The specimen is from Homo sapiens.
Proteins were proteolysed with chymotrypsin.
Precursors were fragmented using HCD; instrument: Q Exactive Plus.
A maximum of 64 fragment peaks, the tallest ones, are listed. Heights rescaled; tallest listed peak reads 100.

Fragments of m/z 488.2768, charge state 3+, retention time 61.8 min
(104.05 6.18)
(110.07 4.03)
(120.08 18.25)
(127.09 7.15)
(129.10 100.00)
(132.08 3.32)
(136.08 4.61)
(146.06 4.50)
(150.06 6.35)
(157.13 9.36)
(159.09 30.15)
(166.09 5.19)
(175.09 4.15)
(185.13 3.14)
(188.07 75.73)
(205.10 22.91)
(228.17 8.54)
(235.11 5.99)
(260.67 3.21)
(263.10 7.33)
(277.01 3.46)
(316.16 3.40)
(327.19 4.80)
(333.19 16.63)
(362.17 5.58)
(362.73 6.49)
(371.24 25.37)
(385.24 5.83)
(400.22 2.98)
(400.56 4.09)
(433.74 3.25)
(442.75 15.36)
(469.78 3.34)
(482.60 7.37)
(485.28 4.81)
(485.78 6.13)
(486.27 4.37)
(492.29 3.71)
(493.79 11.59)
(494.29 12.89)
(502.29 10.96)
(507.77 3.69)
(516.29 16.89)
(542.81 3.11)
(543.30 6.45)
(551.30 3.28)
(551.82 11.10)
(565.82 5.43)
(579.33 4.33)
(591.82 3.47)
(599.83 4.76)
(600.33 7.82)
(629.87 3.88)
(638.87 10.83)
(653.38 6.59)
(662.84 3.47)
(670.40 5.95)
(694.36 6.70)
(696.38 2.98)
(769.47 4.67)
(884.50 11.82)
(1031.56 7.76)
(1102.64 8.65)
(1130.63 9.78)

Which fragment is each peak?
205.10 -> y1 +W; 333.19 -> y2 +K; 579.33 -> y4 +FV; 694.36 -> y5 +D; 185.13 -> b2 +AL; 670.40 -> b6; 769.47 -> b7 +V; 385.24 -> b7(2+); 884.50 -> b8 +D; 442.75 -> b8(2+); 1031.56 -> b9 +F; 516.29 -> b9(2+); 1130.63 -> b10 +V; 565.82 -> b10(2+); 629.87 -> b11(2+) +K; 316.16 -> y2-NH3; 653.38 -> b6-NH3; 327.19 -> b6-NH3(2+); 433.74 -> b8-H2O(2+); 507.77 -> b9-NH3(2+); 157.13 -> a2; 1102.64 -> a10; 482.60 -> p-NH3(3+); 362.17 -> internal VDF; 120.08 -> immonium F; 159.09 -> immonium W

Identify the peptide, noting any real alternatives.
ALRKSNVDFVKW (confidence 0.99)

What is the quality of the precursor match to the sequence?
The deviation from the calculated m/z of 488.2770 is -0.5 ppm.

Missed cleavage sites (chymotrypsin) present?
The chain stayed uncut after L2 and F9, which makes 2.